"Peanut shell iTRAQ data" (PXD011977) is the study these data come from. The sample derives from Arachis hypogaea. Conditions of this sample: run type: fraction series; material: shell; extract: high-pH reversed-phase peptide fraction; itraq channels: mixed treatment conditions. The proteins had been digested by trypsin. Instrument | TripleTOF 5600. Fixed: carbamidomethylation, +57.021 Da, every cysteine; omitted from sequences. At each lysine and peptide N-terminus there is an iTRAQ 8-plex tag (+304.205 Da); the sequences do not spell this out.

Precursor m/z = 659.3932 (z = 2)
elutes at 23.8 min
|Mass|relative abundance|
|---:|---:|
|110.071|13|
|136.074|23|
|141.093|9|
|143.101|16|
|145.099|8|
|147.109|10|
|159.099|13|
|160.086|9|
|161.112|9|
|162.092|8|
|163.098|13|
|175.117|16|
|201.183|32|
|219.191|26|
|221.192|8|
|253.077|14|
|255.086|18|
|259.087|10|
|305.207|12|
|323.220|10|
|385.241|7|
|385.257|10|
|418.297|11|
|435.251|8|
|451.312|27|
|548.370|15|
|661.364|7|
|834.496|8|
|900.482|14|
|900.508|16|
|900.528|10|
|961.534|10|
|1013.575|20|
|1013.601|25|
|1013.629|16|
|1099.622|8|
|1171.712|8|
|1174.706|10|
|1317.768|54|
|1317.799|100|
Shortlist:
1. LSSELVPIR (90%)
Modified residues: only the fixed ones
Mass error: -19.1 ppm
Explained intensity: 24%
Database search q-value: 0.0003
Species: Arachis hypogaea
Precursor neutral mass: 1316.772 Da
Assignments:
y1+	175.117
y3+	385.257
b1+	418.297
b5+	834.496
y8+	900.508
parent+	1317.799